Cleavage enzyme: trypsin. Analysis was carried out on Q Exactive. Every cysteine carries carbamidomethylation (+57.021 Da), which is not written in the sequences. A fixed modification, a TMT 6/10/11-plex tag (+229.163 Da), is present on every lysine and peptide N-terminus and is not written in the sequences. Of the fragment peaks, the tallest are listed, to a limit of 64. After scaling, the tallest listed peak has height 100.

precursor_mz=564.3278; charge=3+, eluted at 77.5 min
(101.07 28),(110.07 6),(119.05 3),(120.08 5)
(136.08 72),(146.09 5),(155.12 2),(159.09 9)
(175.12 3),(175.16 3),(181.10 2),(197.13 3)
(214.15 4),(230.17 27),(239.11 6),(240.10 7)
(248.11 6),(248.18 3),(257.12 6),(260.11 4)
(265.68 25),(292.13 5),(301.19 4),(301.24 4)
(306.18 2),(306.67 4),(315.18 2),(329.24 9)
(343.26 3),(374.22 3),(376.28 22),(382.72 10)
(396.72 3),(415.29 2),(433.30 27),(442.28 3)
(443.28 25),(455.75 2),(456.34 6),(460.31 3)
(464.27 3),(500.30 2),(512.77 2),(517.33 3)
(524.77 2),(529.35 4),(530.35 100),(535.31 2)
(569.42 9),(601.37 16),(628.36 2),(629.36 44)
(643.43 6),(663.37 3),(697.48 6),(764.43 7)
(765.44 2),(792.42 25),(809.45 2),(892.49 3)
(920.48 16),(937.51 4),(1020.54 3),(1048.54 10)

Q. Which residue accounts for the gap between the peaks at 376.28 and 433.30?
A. The spacing of 57.02 matches glycine (G), whose residue mass is 57.02.

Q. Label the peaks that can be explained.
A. 376.28 -> y1, 433.30 -> y2, 530.35 -> y3, 265.68 -> y3^2+, 643.43 -> y4, 329.24 -> b1, 443.28 -> b2, 629.36 -> b3, 792.42 -> b4, 920.48 -> b5, 1048.54 -> b6, 301.24 -> a1, 415.29 -> a2, 601.37 -> a3, 764.43 -> a4, 892.49 -> a5, 1020.54 -> a6, 257.12 -> int(QQ), 292.13 -> int(YQ), 101.07 -> Q immonium, 136.08 -> Y immonium, 159.09 -> W immonium, 230.17 -> tag ion

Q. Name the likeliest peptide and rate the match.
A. VNWYQQLPGK
ID confidence: very high, 99%

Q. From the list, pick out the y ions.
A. y1, y2, y3 and y4.